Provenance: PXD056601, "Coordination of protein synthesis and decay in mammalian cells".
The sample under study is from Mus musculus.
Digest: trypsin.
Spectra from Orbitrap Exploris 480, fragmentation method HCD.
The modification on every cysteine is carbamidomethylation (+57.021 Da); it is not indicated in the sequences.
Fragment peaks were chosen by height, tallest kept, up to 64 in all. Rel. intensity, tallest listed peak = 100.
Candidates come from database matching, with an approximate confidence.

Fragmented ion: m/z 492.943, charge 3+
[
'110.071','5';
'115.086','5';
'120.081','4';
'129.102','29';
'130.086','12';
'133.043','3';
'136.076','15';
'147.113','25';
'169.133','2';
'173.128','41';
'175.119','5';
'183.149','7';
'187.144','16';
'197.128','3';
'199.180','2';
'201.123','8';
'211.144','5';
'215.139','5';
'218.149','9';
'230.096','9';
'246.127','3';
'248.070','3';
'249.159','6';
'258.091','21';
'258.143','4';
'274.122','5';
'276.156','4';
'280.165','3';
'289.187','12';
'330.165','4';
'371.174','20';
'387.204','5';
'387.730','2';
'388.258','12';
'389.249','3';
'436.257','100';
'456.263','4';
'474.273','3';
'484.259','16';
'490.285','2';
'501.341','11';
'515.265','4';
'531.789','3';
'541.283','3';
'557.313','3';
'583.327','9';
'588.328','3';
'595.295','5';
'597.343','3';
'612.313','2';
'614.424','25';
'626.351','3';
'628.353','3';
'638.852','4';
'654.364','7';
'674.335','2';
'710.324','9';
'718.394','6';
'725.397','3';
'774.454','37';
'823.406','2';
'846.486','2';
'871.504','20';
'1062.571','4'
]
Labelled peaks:
  147.11 y1 +K
  276.16 y2 +E
  490.29 y4 +TI
  718.39 y6 +DL
  846.49 y7 +K
  474.27 y8++ +T
  1062.57 y9 +D
  531.79 y9++
  588.33 y10++ +L
  638.85 y11++ +T
  201.12 b2 +SL
  129.10 y1-H2O
  130.09 y1-NH3
  258.14 y2-H2O
  173.13 a2
ID: SLTLDTKDLTIEK
Chance of being right: 99%
Mods: none
Monoisotopic mass: 1475.8083 Da
Cleavages seen: 9 of 12
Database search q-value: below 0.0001
Measured neutral mass: 1475.807 Da
Order not fixed by the main ion series: S1-L2, D8-L9, T10-I11
Likely also present: IPCLIVAAK, charge 2, m/z 492.80; its peaks: b2 211.14, y2 218.15, y3 289.19, b3 371.17, y4 388.26, b4 484.26, y5 501.34, b5 597.34, y6 614.42, y7 774.45, y8 871.50